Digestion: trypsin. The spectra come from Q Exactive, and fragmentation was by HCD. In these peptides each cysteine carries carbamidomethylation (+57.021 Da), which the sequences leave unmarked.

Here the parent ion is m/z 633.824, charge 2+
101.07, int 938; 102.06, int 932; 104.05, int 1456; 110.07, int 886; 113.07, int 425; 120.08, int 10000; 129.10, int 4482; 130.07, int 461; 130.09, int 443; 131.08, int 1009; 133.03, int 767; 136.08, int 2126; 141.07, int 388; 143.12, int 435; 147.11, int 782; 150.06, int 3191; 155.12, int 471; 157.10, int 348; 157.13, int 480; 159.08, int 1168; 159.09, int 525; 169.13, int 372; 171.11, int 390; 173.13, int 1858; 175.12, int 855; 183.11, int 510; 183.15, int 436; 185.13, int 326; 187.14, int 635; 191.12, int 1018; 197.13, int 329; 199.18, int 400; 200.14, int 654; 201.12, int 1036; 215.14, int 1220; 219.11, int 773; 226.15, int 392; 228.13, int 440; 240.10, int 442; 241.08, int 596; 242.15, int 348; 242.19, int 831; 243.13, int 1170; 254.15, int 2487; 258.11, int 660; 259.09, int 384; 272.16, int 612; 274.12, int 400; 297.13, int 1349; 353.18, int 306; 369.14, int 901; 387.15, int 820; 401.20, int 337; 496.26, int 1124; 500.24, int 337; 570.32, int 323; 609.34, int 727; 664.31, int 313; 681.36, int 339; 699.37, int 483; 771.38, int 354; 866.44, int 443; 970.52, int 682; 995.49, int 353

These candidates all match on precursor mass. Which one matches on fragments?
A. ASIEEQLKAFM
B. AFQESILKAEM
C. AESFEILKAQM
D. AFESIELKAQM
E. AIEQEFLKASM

Selected: A, ASIEEQLKAFM.

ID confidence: very high
Ion assignments:
150.06  y1
297.13  y2
496.26  y4
609.34  y5
866.44  y7
995.49  y8
159.08  b2
272.16  b3
401.20  b4
771.38  b7
970.52  b9
141.07  b2-H2O
254.15  b3-H2O
131.08  a2
173.13  internal SI-CO
183.11  internal SI-H2O
191.12  internal AF-CO
200.14  internal KA
201.12  internal SI
215.14  internal IE-CO
219.11  internal AF
240.10  internal EQ-H2O
241.08  internal EE-H2O
242.15  internal QL
242.19  internal LK
243.13  internal IE
258.11  internal EQ
259.09  internal EE
369.14  internal EEQ-H2O
387.15  internal EEQ
500.24  internal IEEQ
101.07  imm Q
102.06  imm E
104.05  imm M
120.08  imm F